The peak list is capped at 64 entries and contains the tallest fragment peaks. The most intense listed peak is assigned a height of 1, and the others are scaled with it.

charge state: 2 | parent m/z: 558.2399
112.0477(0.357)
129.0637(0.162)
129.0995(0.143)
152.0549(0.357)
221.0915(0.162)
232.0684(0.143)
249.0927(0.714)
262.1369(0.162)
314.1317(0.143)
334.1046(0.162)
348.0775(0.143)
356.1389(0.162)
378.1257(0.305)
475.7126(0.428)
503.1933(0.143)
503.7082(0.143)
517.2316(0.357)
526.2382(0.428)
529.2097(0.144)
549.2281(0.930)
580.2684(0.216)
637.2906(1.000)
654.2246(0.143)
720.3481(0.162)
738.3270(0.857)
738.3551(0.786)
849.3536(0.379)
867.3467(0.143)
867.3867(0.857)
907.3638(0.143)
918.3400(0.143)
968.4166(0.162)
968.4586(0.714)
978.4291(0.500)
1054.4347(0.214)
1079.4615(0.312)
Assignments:
a2+	221.0915
b2+	249.0927
y2+	262.1369
b3-CH4SO+	314.1317
b3+	378.1257
y9-H2O++	475.7126
prec-CH4SO++	526.2382
prec-H2O++	549.2281
y5+	580.2684
y6+	637.2906
y7+	738.3551
y8-H2O+	849.3536
y8+	867.3867
y9+	968.4166
Candidate: M(ox)TETGGNFDK
P(correct): 99%
PTMs: oxidation on M1
Molecular formula: C45H70N12O19S
Precursor mass error: +4.6 ppm
Explained intensity: 54%
Bond coverage: 6 of 9
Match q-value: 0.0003
Protein: 3-hydroxydecanoyl-[acyl-carrier-protein] dehydratase (fabA, P0A6Q4)
Observed mass: 1114.465 Da

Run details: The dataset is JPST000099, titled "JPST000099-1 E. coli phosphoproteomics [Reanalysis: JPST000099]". Origin (species): Escherichia coli. The sample: extract: phosphopeptide enrichment. enzyme=trypsin. Spectrometer: TripleTOF 5600.